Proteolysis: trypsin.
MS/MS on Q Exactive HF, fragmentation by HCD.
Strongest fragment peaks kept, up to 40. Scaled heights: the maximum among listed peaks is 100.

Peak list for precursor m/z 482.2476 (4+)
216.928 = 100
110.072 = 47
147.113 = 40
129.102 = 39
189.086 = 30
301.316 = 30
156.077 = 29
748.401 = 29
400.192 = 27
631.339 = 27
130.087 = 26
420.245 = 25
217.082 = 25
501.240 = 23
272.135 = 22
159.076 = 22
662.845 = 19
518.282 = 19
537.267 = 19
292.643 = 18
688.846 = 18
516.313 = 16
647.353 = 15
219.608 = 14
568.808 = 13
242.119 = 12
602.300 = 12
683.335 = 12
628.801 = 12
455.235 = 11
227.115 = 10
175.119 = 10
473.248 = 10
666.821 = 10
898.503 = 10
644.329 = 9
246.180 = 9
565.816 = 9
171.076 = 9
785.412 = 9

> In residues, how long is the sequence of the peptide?
Peptide length = 17 residues.

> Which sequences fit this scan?
RDQTTSTTHIN[Deamidated]HISSVK
Confidence in the match: secure, 98%
Competing matches: n/a

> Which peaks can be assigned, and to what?
110.072 -> imm H, 129.102 -> y1-H2O, 130.087 -> y1-NH3, 147.113 -> y1, 171.076 -> int(TS-H2O), 189.086 -> int(TS), 242.119 -> b4-H2O^2, 246.180 -> y2, 272.135 -> b2, 292.643 -> b5-H2O^2, 400.192 -> b3, 420.245 -> y4, 473.248 -> a4, 501.240 -> b4, 518.282 -> y9^2, 568.808 -> y10^2, 628.801 -> b11^2, 662.845 -> y12^2, 785.412 -> y7, 898.503 -> y8

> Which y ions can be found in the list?
y1, y2, y4, y7, y8, y9, y10 and y12.

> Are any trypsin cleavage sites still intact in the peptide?
Missed cleavage count: 1; located after R1.